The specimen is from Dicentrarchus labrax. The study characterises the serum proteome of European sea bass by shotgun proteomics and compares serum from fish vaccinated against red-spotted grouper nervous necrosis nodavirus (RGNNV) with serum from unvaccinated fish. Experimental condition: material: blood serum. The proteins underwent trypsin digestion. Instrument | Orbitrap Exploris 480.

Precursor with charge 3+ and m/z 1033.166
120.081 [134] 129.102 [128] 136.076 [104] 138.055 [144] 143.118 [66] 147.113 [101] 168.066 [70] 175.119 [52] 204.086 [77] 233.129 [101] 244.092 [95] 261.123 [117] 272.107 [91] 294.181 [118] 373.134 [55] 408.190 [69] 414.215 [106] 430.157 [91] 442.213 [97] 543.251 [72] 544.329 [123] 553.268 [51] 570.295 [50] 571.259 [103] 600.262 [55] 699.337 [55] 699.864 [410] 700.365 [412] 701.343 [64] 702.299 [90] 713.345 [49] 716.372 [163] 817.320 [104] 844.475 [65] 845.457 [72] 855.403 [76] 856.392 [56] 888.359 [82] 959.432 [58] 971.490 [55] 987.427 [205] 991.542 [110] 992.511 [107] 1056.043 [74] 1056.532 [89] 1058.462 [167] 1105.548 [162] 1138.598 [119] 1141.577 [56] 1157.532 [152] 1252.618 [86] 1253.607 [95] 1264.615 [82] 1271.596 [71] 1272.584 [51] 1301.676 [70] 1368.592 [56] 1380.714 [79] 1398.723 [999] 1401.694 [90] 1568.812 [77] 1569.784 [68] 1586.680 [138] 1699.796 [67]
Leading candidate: C(pyrocam)KGLEMDAVAVNEEGIPYFFKGDHLFK (0.70)
Observed mass: 3096.476 Da
Fragment assignments: 120.081 -> imm F | 129.102 -> y1-18 | 136.076 -> imm Y | 147.113 -> y1 | 233.129 -> PY-28 internal | 244.092 -> NE internal | 261.123 -> PY internal | 272.107 -> b2 | 294.181 -> y2 | 373.134 -> NEE internal | 408.190 -> PYF internal | 414.215 -> a4 | 430.157 -> NEEG internal | 442.213 -> b4 | 544.329 -> y4 | 571.259 -> b5 | 699.337 -> y6-17 | 699.864 -> y11^2 | 700.365 -> y11^2 M+1 | 702.299 -> b6 | 716.372 -> y6 | 817.320 -> b7 | 844.475 -> y7 | 888.359 -> b8 | 959.432 -> a9 | 987.427 -> b9 | 991.542 -> y8 | 1056.043 -> y18^2 | 1058.462 -> b10 | 1105.548 -> y19^2 | 1138.598 -> y9 | 1157.532 -> b11 | 1271.596 -> b12 | 1301.676 -> y10 | 1380.714 -> y11-18 | 1398.723 -> y11 | 1568.812 -> y13 | 1586.680 -> b15 | 1699.796 -> b16